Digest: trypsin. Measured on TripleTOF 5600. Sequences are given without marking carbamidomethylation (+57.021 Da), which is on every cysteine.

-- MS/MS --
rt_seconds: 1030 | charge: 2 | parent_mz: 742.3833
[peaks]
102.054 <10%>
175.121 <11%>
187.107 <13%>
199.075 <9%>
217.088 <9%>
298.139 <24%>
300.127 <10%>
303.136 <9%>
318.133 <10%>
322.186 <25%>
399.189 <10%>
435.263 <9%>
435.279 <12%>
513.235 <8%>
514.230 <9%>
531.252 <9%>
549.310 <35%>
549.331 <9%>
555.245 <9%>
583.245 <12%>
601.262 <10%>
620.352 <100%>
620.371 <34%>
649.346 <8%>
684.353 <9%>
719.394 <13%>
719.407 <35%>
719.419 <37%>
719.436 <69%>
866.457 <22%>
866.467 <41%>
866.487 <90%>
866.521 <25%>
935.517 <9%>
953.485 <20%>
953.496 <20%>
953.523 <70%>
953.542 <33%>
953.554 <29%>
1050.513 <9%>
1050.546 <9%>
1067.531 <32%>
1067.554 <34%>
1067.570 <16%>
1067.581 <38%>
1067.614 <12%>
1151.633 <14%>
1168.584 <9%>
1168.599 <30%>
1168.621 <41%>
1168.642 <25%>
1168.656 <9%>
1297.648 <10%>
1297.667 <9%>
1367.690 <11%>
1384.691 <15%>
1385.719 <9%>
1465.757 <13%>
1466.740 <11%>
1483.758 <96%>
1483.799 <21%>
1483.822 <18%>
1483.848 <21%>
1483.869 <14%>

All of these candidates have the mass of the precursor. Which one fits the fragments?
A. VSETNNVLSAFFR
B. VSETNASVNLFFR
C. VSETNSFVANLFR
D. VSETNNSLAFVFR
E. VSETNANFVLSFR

Option C, VSETNSFVANLFR. b and y ions matched to peaks: 8 for A, 8 for B, 13 for C, 8 for D and 8 for E.

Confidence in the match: 99%
Explained peaks: immonium E = 102.054 | y(1) = 175.121 | b(2) = 187.107 | b(3)-H2O = 298.139 | y(2) = 322.186 | b(4)-H2O = 399.189 | y(3) = 435.279 | b(5)-H2O = 513.235 | y(4) = 549.310 | y(5) = 620.352 | y(6) = 719.419 | y(7) = 866.487 | y(8)-H2O = 935.517 | y(8) = 953.523 | y(9)-NH3 = 1050.546 | y(9) = 1067.570 | y(10) = 1168.621 | y(11) = 1297.648 | y(12) = 1384.691 | p = 1483.758